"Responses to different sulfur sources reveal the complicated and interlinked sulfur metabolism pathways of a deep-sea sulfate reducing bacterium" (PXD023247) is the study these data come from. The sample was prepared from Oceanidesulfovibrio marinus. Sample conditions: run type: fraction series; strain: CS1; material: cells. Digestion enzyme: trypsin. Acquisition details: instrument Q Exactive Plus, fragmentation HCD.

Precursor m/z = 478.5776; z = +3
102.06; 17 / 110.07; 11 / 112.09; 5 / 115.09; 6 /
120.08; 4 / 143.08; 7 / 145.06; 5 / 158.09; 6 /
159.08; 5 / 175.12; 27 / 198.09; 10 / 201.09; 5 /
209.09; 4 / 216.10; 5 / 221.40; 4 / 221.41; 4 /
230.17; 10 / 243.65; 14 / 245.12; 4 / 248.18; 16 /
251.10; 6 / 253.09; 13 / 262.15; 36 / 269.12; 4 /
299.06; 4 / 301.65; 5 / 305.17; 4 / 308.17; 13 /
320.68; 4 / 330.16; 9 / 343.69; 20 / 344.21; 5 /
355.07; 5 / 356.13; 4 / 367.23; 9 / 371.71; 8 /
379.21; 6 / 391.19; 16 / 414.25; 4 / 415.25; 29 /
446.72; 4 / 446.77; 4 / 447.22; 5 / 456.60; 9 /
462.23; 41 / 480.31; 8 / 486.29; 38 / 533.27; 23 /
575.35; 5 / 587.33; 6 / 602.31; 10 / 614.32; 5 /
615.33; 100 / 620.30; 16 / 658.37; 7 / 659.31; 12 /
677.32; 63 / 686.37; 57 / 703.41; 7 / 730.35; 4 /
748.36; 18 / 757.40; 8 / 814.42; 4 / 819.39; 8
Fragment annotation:
| m/z | ion |
|---|---|
| 175.12 | y_1 +R |
| 262.15 | y_2 +S |
| 391.19 | y_3 +E |
| 462.23 | y_4 +A |
| 533.27 | y_5 +A |
| 620.30 | y_6 +S |
| 677.32 | y_7 +G |
| 748.36 | y_8 +A |
| 819.39 | y_9 +A |
| 344.21 | b_1 +[TMT6plex]-N |
| 415.25 | b_2 +A |
| 486.29 | b_3 +A |
| 615.33 | b_4 +E |
| 686.37 | b_5 +A |
| 757.40 | b_6 +A |
| 814.42 | b_7 +G |
| 158.09 | y_1-NH3 |
| 245.12 | y_2-NH3 |
| 301.65 | y_6-H2O(2+) |
| 659.31 | y_7-H2O |
| 330.16 | y_7-H2O(2+) |
| 730.35 | y_8-H2O |
| 587.33 | a_4 |
| 658.37 | a_5 |
| 115.09 | internal AA-CO |
| 143.08 | internal AA |
| 145.06 | internal GS |
| 159.08 | internal SA |
| 198.09 | internal AGS-H2O |
| 201.09 | internal AE |
| 216.10 | internal AGS |
| 102.06 | immonium E |
| 112.09 | immonium R-NH3 |
| 230.17 | whole tag |
Assignment: [TMT6plex]-NAAEAAGSAAESR [firm, 99%]
PTMs: a TMT 6/10/11-plex tag on the N-terminus | Molecular formula: C54[13C]4H97N18[15N]O23 | Error: +0.0 ppm | Matched intensity: 74% | Cleavages seen: 12 of 12 | Observed mass: 1432.711 Da